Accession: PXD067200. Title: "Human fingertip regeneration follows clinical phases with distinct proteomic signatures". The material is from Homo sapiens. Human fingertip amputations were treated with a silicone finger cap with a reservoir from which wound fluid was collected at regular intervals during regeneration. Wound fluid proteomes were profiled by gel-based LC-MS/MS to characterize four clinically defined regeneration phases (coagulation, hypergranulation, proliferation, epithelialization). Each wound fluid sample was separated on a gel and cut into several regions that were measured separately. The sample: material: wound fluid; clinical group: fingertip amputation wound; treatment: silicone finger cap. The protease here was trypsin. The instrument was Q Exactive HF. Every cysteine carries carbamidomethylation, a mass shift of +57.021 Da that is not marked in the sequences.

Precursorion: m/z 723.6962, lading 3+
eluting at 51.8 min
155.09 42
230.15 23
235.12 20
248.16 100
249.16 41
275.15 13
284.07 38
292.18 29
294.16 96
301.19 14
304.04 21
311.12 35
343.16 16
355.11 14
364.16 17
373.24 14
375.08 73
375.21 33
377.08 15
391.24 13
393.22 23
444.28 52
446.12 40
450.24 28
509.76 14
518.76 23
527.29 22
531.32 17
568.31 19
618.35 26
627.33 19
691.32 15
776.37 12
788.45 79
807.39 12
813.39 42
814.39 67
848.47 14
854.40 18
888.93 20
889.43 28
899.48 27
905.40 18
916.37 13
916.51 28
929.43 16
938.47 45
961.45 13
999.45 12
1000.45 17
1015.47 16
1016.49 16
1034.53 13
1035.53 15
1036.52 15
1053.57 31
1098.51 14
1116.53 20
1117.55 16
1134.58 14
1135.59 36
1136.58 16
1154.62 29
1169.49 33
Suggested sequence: HK[Formyl]VYACEVTHQGLSSPVTK
Chance of being right: 80%
Alternative assignments: [Formyl]-HKVYACEVTHQGLSSPVTK - 5%
Observed mass: 2168.067 Da
Peak annotations under the best match: 248.16 -> y2; 444.28 -> y4; 531.32 -> y5; 618.35 -> y6; 788.45 -> y8; 916.51 -> y9; 1053.57 -> y10; 527.29 -> y10^2; 1154.62 -> y11; 807.39 -> y15^2; 888.93 -> y16^2; 938.47 -> y17^2; 294.16 -> b2; 393.22 -> b3; 627.33 -> b5; 1015.47 -> b8; 1116.53 -> b9; 691.32 -> b11^2; 776.37 -> b13^2; 961.45 -> b17^2; 230.15 -> y2-18; 899.48 -> y9-17; 375.21 -> b3-18; 1098.51 -> b9-18; 854.40 -> b15-18^2; 889.43 -> y16^2 iso1